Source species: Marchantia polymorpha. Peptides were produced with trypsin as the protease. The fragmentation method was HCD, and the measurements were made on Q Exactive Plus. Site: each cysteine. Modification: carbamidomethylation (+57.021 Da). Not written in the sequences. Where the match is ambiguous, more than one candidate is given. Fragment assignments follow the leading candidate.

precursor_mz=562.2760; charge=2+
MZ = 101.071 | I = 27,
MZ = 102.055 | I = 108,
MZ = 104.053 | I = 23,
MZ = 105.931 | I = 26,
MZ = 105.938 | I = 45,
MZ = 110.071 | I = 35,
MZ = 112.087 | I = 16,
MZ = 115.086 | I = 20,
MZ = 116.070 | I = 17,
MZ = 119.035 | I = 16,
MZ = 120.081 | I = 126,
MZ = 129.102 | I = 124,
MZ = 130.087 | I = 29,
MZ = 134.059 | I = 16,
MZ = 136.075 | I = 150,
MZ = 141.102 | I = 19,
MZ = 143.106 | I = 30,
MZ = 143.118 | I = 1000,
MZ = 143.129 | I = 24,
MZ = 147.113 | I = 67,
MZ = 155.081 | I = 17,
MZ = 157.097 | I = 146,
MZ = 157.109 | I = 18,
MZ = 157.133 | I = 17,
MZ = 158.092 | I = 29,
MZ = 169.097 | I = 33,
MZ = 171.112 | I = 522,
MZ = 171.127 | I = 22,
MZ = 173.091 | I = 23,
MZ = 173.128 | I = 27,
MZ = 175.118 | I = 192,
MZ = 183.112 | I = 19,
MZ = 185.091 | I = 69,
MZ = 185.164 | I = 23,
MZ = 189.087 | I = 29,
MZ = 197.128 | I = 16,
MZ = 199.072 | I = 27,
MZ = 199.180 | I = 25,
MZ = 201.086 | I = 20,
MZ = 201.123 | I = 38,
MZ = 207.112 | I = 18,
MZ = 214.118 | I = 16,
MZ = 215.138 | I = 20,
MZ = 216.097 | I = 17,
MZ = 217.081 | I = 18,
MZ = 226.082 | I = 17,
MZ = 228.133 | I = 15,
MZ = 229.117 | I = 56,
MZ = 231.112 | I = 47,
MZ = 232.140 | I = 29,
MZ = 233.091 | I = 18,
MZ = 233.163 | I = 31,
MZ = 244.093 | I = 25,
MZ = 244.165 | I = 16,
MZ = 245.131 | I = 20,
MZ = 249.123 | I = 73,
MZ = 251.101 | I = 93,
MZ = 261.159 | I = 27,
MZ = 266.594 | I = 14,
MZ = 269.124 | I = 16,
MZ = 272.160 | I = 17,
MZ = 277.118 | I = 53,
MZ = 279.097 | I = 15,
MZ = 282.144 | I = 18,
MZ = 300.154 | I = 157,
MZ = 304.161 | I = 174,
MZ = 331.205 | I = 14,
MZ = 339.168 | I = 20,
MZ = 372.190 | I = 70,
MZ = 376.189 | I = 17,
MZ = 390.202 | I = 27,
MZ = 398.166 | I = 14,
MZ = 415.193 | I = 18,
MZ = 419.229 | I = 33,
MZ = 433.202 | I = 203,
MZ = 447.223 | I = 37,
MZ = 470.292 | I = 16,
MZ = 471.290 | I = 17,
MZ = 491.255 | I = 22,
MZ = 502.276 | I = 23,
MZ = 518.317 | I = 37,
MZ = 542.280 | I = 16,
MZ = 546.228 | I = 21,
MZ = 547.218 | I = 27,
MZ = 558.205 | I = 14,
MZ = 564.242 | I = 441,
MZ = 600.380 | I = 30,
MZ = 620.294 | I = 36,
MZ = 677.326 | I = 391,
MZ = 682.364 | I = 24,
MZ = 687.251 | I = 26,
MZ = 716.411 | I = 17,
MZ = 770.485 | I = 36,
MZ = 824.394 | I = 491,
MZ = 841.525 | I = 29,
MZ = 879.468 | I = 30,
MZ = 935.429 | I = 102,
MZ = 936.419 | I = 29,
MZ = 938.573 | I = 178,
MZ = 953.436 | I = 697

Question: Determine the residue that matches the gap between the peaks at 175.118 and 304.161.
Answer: Gap of 129.043 observed, consistent with residue mass 129.043 for glutamate (E).

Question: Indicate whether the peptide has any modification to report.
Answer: No modification to report.

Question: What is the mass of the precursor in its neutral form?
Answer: M = (m/z − 1.00728) × 2 = 1122.537 Da.

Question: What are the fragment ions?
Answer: {"175.12": "y1", "304.16": "y2", "433.20": "y3", "564.24": "y4", "677.33": "y5", "339.17": "y5++", "824.39": "y6", "953.44": "y7", "171.11": "b2", "300.15": "b3", "447.22": "b4", "157.11": "y1-H2O", "158.09": "y1-NH3", "415.19": "y3-H2O", "546.23": "y4-H2O", "547.22": "y4-NH3", "935.43": "y7-H2O", "936.42": "y7-NH3", "282.14": "b3-H2O", "143.12": "a2", "272.16": "a3", "419.23": "a4", "201.12": "int. VE-CO", "229.12": "int. VE", "233.16": "int. FL-CO", "245.13": "int. LM", "249.12": "int. EF-CO", "261.16": "int. FL", "277.12": "int. EF", "372.19": "int. EFL-H2O", "390.20": "int. EFL", "102.06": "Imm-E", "104.05": "Imm-M", "112.09": "Imm-R-NH3", "120.08": "Imm-F"}

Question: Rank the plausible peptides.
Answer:
* AVEFLMEER: 99%

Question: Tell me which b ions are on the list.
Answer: b2, b3 and b4.

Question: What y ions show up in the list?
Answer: y1, y2, y3, y4, y5, y6 and y7.